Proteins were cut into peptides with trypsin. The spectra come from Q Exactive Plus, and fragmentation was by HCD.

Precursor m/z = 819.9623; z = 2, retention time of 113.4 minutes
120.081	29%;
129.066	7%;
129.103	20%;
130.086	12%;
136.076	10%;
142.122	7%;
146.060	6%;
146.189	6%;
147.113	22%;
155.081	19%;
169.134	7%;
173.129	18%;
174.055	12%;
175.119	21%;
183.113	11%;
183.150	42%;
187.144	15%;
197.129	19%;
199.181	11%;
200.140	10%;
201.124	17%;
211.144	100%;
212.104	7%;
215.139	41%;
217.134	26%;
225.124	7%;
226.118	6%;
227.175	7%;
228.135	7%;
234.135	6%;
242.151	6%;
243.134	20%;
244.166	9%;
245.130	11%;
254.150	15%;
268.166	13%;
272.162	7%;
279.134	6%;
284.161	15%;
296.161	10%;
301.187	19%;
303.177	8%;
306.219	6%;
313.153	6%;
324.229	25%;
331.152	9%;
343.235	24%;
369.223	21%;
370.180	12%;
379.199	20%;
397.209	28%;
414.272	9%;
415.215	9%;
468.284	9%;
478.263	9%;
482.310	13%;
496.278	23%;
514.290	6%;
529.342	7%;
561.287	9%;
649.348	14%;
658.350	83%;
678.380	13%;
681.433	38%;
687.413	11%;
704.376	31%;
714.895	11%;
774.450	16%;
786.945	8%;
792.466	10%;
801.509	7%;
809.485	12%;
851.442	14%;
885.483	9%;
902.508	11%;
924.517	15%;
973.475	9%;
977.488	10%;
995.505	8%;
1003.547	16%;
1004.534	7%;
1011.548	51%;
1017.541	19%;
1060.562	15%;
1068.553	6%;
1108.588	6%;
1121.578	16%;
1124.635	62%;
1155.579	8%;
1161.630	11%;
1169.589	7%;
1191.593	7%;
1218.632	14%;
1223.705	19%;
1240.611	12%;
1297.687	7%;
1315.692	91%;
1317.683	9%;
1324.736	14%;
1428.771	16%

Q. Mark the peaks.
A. 147.113 [y1]; 343.235 [y3]; 678.380 [y6]; 1003.547 [y9]; 1060.562 [y10]; 1161.630 [y11]; 1218.632 [y12]; 1315.692 [y13]; 658.350 [y13++]; 1428.771 [y14]; 714.895 [y14++]; 211.144 [b2]; 324.229 [b3]; 1108.588 [b11]; 129.103 [y1-H2O]; 130.086 [y1-NH3]; 514.290 [y5-NH3]; 1297.687 [y13-H2O]; 649.348 [y13-H2O++]; 306.219 [b3-H2O]; 183.150 [a2]; 254.150 [internal-GPV]; 268.166 [internal-LPG]; 313.153 [internal-PGTG]; 120.081 [imm(F)]

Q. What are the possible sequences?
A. LPLPGTGPVEFSTPVK, 99%
Probably mixed in: ELATVLSDQPGLLGPK, charge 2, m/z 819.46; its peaks: 243.134 [b2]; 244.166 [y2]; 301.187 [y3]; 414.272 [y4]; 681.433 [y7]; 809.485 [y8]; 924.517 [y9]; 1011.548 [y10]; 1124.635 [y11]; 1223.705 [y12]